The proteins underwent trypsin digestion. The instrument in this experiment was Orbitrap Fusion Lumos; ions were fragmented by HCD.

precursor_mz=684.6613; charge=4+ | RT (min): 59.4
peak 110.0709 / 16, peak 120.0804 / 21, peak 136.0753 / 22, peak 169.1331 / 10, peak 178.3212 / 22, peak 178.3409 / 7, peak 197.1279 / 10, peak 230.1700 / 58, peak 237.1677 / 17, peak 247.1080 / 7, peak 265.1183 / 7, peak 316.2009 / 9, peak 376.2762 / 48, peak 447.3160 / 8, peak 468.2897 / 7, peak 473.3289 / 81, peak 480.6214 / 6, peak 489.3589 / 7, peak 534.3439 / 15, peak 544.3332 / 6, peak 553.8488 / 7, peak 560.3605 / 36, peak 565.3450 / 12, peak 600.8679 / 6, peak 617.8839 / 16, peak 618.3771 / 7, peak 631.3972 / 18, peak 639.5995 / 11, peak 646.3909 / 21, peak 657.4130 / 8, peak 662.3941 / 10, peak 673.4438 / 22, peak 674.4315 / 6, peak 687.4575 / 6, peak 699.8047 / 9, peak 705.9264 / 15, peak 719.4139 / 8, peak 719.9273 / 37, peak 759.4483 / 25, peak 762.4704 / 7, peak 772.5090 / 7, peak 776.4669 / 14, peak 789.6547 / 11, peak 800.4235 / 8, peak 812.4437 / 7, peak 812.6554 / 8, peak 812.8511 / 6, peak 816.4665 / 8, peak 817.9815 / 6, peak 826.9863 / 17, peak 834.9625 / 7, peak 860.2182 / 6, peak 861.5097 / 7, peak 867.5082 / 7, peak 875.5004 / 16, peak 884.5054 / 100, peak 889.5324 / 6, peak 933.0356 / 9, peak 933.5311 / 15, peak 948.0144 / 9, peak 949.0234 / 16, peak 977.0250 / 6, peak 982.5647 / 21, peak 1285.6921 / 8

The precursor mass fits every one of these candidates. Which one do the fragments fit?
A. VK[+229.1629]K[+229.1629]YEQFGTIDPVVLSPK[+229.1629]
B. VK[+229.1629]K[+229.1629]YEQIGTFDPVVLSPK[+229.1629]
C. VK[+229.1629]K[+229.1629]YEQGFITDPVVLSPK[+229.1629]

Answer: C

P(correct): 0.99
Fragment annotation:
Imm-F	120.0804
Imm-Y	136.0753
internal-PV-CO	169.1331
internal-PV	197.1279
cleaved tag	230.1700
y2^2	237.1677
y1	376.2762
y2	473.3289
b5^2	553.8488
y3	560.3605
b6^2	617.8839
b7^2	646.3909
y4	673.4438
b8^2	719.9273
y5	772.5090
b9^2	776.4669
b10-H2O^2	817.9815
b10^2	826.9863
b11-H2O^2	875.5004
b11^2	884.5054
b12^2	933.0356
b12^2 isotope	933.5311
b13^2	982.5647